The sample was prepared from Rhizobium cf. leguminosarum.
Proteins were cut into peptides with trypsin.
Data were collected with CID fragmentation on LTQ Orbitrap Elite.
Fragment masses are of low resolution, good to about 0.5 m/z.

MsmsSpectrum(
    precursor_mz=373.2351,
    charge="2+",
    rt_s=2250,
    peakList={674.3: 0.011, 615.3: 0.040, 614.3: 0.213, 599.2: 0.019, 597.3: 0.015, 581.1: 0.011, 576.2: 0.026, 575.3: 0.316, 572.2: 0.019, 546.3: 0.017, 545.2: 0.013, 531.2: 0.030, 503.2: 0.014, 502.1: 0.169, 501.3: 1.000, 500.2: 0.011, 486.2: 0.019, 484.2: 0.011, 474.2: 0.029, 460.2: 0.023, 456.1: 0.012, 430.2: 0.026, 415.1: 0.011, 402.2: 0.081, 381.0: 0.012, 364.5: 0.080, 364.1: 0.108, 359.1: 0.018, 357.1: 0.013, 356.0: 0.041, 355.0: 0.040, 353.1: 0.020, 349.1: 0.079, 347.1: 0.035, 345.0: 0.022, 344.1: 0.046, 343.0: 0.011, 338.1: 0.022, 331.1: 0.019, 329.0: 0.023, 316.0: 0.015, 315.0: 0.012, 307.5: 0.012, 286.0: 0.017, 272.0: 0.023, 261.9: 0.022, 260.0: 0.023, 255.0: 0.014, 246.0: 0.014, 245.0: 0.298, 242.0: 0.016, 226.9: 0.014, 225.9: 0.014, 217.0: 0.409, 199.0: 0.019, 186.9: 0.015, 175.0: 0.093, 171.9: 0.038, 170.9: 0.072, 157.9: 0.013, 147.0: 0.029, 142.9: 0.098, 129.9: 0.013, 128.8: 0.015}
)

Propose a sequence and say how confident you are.
MIVAALK [near certain]

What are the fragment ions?
147.0 -> y1+ | 260.0 -> y2+ | 402.2 -> y4+ | 501.3 -> y5+ | 614.3 -> y6+ | 245.0 -> b2+ | 344.1 -> b3+ | 217.0 -> a2+ | 364.1 -> precursor-H2O++ | 502.1 -> y5+ 13C | 615.3 -> y6+ 13C

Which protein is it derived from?
FCD domain family protein (DLJ82_4878, A0A2Z4YMY7, Rhizobium leguminosarum), residues 204 to 210; it is shared, with other genes numbering 14.

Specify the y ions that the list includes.
y1, y2, y4, y5 and y6.

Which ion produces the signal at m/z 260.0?
m/z 260.0 corresponds to y2+, i.e. the last 2 residues (LK), charge 1+.

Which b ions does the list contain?
b2 and b3.